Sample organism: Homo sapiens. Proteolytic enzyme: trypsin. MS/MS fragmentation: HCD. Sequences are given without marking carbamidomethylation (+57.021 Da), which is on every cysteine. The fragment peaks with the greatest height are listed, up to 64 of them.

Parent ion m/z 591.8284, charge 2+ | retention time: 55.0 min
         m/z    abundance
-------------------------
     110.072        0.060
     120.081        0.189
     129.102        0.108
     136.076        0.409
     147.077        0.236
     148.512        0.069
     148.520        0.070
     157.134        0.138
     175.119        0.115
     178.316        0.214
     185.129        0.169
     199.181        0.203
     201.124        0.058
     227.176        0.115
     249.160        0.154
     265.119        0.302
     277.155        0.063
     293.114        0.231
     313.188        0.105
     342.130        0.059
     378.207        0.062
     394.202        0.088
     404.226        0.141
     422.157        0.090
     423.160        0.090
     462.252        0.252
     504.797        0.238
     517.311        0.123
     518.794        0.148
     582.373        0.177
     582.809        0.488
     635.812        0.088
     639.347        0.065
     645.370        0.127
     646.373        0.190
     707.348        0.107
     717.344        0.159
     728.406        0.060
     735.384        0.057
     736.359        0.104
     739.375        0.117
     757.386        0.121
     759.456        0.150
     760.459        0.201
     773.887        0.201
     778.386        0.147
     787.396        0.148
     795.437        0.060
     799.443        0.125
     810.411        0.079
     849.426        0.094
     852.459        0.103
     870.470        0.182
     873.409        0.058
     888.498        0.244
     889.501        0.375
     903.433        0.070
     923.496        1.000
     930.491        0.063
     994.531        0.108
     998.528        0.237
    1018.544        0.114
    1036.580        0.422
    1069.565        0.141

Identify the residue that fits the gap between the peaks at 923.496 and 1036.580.
The gap comes to 113.084. The residue that fits is leucine or isoleucine (L/I), residue mass 113.084.

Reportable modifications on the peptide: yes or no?
No, none.

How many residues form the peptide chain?
Its length is 11 residues.

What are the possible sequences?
{"IAQLRPEDLAG": 0.99}

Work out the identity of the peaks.
923.496,b8
1036.580,b9
462.252,b8^2
998.528,y9
147.077,y2
870.470,y8
582.373,b5
185.129,b2
518.794,b9^2
1069.565,y10
157.134,a2
757.386,y7
739.375,y7-H2O
313.188,b3
852.459,y8-H2O
342.130,internal-PED

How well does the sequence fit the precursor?
The calculated m/z comes out at 591.8275, for an error of +1.5 ppm.

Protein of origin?
Vasorin (VASN, Q6EMK4), residues 252 to 262.

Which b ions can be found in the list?
b2, b3, b5, b8 and b9.